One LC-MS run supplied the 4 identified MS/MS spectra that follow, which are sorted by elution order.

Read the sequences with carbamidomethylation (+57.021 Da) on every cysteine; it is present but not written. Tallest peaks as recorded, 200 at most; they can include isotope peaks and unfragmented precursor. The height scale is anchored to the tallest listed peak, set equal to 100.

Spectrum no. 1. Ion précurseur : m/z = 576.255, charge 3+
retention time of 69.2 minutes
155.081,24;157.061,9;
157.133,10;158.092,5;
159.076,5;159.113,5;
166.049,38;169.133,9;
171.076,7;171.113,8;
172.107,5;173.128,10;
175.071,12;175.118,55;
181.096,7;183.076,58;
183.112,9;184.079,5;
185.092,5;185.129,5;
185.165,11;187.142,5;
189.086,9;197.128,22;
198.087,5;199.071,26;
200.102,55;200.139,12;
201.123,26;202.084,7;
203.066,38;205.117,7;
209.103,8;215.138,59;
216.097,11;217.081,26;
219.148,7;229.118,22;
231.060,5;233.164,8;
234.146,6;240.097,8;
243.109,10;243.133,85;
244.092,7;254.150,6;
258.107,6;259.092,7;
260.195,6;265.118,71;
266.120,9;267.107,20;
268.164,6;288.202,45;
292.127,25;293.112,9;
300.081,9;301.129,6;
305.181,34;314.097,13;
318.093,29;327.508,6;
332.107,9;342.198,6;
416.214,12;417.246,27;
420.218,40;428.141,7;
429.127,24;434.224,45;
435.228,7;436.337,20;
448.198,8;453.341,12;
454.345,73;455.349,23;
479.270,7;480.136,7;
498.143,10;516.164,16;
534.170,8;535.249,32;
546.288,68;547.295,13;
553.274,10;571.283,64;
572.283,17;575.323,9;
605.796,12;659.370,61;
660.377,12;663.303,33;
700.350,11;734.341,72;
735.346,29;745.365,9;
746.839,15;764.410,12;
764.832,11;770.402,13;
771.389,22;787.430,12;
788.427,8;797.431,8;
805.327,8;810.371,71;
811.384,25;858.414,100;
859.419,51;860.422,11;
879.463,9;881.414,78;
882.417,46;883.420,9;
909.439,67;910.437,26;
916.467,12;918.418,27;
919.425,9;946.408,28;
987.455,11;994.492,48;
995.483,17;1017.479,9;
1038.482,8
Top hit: AQSDDSELFYHEGTK
Match confidence: confident, 99%
Fragment matches: {"881.414": "y7", "734.341": "y6", "571.283": "y5", "183.076": "b2-17", "200.102": "b2", "994.492": "y8", "882.417": "y7 13C", "434.224": "y4", "305.181": "y3", "663.303": "y11(2+)", "735.346": "y6 13C", "318.093": "internal SDD", "572.283": "y5 13C", "314.097": "internal DSE-18", "416.214": "y4-18", "605.796": "y10(2+)", "553.274": "y5-18", "300.081": "internal SDD-18", "883.420": "y7 13C2", "332.107": "internal DSE", "209.103": "y4-17(2+)", "448.198": "internal FYH", "435.228": "y4 13C", "172.107": "a2", "184.079": "b2-17 13C"}

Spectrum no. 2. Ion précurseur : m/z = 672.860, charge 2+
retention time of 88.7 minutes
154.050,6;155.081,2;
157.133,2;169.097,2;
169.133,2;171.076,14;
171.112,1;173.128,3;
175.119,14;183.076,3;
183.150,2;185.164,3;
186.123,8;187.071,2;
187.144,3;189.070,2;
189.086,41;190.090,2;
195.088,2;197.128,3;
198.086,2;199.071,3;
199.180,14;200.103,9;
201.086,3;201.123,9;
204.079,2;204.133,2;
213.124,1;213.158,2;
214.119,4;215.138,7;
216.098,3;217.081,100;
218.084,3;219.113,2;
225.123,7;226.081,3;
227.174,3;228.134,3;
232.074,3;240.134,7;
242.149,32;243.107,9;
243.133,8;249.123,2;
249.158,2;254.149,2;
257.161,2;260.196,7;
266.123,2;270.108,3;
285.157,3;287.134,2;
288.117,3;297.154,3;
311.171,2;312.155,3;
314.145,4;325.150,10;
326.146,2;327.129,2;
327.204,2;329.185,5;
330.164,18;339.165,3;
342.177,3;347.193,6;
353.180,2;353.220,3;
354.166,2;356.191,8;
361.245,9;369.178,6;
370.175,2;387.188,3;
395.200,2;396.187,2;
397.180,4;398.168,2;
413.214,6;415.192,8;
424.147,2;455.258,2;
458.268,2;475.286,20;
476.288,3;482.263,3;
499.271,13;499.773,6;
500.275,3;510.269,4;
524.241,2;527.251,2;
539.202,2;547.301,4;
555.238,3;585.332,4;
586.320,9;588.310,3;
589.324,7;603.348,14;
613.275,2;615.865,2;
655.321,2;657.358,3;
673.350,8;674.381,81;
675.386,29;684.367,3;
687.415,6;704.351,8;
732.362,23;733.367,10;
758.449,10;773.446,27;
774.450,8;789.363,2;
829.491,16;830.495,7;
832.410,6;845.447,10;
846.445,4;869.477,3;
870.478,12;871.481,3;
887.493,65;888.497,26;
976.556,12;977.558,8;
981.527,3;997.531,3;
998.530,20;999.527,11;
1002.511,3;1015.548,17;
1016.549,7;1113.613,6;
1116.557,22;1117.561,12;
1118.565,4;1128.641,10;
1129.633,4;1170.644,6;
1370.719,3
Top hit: SELQNVAQNTLK
Match confidence: confident, 99%
Fragment matches: {"217.081": "b2", "887.493": "y8", "189.086": "a2", "242.149": "internal LQ", "773.446": "y7", "888.497": "y8 13C", "475.286": "y4", "998.530": "y9-17", "330.164": "b3", "1015.548": "y9", "603.348": "y5", "499.271": "y9-18(2+)", "870.478": "y8-17", "999.527": "y9-17 13C", "1128.641": "y10", "586.320": "y5-17", "361.245": "y3", "243.107": "internal QN", "200.103": "internal AQ", "186.123": "internal NV-28", "774.450": "y7 13C", "356.191": "internal LQN", "415.192": "internal AQNT", "243.133": "internal EL", "1016.549": "y9 13C", "260.196": "y2", "215.138": "internal TL", "225.123": "internal EL-18", "413.214": "internal QNVA", "499.773": "y9-18(2+) 13C", "329.185": "y6-17(2+)", "314.145": "internal AQN", "585.332": "y5-18", "214.119": "internal NV", "312.155": "b3-18", "500.275": "y9-18(2+) 13C2", "187.144": "internal TL-28", "871.481": "y8-17 13C", "657.358": "y6-17", "218.084": "b2 13C", "342.177": "internal QNV", "199.071": "b2-18", "555.238": "b5-17", "285.157": "internal NVA", "216.098": "internal NT", "197.128": "internal TL-18", "476.288": "y4 13C", "869.477": "y8-18", "997.531": "y9-18", "455.258": "internal LQNV", "190.090": "a2 13C", "198.086": "internal NT-18", "458.268": "y4-17", "171.112": "internal VA"}
Apparently also in the isolation window: TDAQCAEAGHFAAGTIIQR (3+), giving y1 175.119, b3 288.117, y6 687.415, y7 758.449, y8 829.491, y9 976.556, y10 1113.613, y13 1370.719

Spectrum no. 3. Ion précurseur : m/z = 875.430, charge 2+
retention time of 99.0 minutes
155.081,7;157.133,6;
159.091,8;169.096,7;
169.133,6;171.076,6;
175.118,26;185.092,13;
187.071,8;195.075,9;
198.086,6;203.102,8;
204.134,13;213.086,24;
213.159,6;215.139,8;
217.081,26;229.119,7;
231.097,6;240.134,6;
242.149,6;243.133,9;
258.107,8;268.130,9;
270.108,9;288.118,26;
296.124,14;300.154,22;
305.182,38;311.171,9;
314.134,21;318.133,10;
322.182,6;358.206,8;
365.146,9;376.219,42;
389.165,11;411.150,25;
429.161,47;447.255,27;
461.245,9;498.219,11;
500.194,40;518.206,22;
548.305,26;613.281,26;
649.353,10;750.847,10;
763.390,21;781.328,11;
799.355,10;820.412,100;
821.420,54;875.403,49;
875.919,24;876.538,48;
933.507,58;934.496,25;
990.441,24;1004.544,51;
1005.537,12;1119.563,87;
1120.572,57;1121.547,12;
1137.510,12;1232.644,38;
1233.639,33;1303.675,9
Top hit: ETTDALDALGNTTAATGK
Match confidence: confident, 99%
Fragment matches: {"820.412": "y9", "1119.563": "y12", "933.507": "y10", "1120.572": "y12 13C", "821.420": "y9 13C", "1004.544": "y11", "429.161": "b4-18", "376.219": "y4", "500.194": "b5-18", "305.182": "y3", "1232.644": "y13", "1233.639": "y13 13C", "447.255": "y5", "613.281": "b6-18", "288.118": "internal TDA", "217.081": "internal TD", "548.305": "y6", "213.086": "b2-18", "300.154": "internal DAL", "518.206": "b5", "763.390": "y8", "314.134": "b3-18", "204.134": "y2", "389.165": "internal TTDA", "649.353": "y7", "799.355": "b8-18", "1303.675": "y14", "270.108": "internal TDA-18", "203.102": "a2", "358.206": "y4-18", "187.071": "internal DA", "229.119": "internal LD", "231.097": "b2", "242.149": "internal ALG"}

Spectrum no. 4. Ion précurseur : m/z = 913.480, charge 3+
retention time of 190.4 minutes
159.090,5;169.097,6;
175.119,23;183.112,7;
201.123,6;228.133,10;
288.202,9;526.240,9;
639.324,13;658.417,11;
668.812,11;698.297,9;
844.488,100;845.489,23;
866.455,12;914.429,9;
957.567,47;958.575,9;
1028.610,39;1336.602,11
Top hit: INPYQHIPALEDGDFAIGESVAILR
Match confidence: fairly confident, 90%
Fragment matches: {"844.488": "y8", "957.567": "y9", "1028.610": "y10", "175.119": "y1", "845.489": "y8 13C", "639.324": "internal PYQHI", "866.455": "b7", "658.417": "y6", "228.133": "b2", "958.575": "y9 13C", "288.202": "y2", "526.240": "internal PYQH", "169.097": "internal PA"}

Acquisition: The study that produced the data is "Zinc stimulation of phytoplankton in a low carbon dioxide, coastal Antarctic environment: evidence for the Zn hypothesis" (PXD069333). Shipboard incubation experiments with natural coastal Antarctic phytoplankton communities tested whether zinc, iron and vitamin B12 limit growth. Seawater was amended with iron, zinc, B12, combinations, or the iron chelator desferrioxamine B, and the biomass was analysed by metaproteomics to detect zinc and iron stress proteins. Proteins were digested with trypsin. The spectra were recorded on Orbitrap Fusion.